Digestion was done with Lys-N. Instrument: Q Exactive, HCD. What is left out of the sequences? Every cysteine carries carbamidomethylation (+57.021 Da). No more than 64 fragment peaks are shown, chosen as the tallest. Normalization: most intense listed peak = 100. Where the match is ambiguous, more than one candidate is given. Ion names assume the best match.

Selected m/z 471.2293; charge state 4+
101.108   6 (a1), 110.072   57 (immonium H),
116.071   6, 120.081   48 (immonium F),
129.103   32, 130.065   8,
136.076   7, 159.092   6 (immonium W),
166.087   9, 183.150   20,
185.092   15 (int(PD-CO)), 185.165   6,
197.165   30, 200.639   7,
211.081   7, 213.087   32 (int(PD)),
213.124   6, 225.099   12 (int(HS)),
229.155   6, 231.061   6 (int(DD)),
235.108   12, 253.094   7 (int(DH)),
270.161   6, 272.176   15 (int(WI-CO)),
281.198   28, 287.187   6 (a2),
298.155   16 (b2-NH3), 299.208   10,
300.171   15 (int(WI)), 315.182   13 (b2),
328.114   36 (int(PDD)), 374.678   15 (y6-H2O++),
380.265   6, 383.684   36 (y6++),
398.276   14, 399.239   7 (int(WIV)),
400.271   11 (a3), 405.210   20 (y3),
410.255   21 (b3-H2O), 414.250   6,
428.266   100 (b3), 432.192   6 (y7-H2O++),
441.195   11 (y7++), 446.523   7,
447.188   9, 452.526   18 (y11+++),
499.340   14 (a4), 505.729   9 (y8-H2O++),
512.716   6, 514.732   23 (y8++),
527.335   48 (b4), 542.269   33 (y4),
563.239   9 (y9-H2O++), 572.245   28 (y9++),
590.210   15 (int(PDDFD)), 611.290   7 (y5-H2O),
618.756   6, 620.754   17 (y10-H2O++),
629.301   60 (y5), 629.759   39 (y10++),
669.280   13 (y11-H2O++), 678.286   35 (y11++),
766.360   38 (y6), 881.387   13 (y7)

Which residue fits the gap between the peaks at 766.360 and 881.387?
Spacing 115.027 -> aspartate (D), residue mass 115.027.

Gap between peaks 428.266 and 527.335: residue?
The spacing comes out at 99.069. That corresponds to valine (V), residue mass 99.068.

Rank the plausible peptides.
{"KWIVPDDFDHSHRET": "99%"}

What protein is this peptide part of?
Reticulocalbin-3 (A0A1I8IIN6), residues 328 to 342 (not unique: other genes encoding it, 2).